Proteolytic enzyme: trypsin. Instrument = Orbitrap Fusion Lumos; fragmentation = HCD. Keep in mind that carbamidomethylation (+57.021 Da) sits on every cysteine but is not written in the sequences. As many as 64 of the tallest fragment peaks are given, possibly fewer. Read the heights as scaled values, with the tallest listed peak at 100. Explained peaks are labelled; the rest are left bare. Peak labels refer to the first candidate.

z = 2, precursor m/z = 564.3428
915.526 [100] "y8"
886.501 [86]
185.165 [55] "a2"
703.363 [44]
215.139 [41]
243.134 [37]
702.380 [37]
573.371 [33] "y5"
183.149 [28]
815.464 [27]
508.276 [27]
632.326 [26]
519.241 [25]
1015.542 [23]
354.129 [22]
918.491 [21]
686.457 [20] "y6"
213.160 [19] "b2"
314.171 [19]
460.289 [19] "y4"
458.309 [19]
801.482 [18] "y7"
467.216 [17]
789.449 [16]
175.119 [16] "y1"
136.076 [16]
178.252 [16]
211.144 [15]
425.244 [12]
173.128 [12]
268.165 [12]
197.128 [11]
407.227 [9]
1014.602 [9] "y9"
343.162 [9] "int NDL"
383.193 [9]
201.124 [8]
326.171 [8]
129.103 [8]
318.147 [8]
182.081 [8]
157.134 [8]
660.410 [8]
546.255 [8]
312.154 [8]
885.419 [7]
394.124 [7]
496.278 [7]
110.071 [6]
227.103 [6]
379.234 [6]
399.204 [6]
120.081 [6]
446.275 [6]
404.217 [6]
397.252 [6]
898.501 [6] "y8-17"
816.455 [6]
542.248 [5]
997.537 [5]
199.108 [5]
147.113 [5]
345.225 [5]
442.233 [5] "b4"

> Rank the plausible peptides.
LVNDLLTLAR
Estimated confidence: 99%
Alternatives: none close
Likely co-fragmented peptide: LEALEDLGIR, 2+, precursor 564.82. Ions: b2 243.134, b3 314.171, y3 345.225, y4 458.309, y6 702.380, y7 815.464, y8 886.501, y9 1015.542